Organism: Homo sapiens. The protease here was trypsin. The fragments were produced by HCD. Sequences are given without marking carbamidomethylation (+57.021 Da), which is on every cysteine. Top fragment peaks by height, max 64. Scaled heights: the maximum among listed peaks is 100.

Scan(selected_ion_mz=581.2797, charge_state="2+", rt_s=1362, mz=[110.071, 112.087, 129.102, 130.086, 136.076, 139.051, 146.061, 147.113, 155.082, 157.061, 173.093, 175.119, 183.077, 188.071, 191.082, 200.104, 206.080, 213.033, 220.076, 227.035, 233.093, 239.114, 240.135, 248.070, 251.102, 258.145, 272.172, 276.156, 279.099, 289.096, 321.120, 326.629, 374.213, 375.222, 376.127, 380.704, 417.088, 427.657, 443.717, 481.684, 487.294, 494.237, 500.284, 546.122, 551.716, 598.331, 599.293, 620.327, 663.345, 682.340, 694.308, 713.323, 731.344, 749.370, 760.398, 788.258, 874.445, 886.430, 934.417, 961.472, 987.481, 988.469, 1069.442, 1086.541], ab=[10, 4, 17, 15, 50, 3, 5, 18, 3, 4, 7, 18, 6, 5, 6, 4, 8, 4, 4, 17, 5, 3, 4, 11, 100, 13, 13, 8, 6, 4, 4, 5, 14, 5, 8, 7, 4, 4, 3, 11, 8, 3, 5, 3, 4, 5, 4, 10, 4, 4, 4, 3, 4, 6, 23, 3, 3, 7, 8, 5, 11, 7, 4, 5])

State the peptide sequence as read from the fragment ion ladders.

Given a precursor m/z of 581.2797 and a charge of 2+, the neutral mass equals 1160.545 Da.

y series, reading in from the C-terminus, initial value water plus a proton (19.018):
y1 175.119: +156.101 = R
y2 272.172: +97.053 = P
y4 500.284: +228.112 = possibly D + L/I, or E + V, or M + P
y5 663.345: +163.061 = Y
y6 760.398: +97.053 = P
y7 874.445: +114.047 = N
y8 961.472: +87.027 = S
The gap from the last y ion to the whole peptide (MH+) is 200.08, which corresponds to possibly A + E

From these steps alone: [200.08 Da]SNPY[228.112 Da]PR.

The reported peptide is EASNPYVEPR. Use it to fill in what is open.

200.08 Da is EA, whose residues add up to 200.080.
228.112 Da is VE, whose residues add up to 228.111.
Total: 1160.546 Da calculated, 1160.545 Da from the precursor.

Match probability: 99%
Peaks accounted for: y1 175.12 | y2 272.17 | y4 500.28 | y5 663.35 | y6 760.40 | y6^2+ 380.70 | y7 874.45 | y8 961.47 | b2-18 183.08 | a2 173.09 | imm. R-17 112.09 | imm. Y 136.08